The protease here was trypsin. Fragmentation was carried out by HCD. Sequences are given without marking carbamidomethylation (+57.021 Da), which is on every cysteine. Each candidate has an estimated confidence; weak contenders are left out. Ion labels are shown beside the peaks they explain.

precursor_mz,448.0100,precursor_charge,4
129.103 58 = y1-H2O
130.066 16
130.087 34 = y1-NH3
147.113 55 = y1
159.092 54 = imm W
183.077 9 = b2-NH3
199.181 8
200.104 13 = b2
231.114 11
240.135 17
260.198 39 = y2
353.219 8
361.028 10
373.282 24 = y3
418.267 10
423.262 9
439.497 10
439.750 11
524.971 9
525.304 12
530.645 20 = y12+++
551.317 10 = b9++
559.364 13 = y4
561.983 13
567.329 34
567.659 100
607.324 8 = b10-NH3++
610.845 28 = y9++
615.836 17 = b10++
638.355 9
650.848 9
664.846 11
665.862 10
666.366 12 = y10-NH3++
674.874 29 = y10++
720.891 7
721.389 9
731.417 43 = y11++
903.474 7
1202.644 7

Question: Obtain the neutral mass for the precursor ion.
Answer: Neutral mass = 4 × (m/z − 1.00728) = 1788.011 Da.

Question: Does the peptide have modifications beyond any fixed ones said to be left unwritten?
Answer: Modifications to report: none.

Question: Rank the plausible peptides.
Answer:
* AQKLQYRVNEWLLK [very strong, 99%]

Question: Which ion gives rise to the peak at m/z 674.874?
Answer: That's y10++ at m/z 674.874, in other words the last 10 residues (QYRVNEWLLK), charge 2+.

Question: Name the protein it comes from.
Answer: Carbonic anhydrase-related protein 10 (CA10, Q9NS85), residues 315 to 328.

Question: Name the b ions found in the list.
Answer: b2, b9 and b10.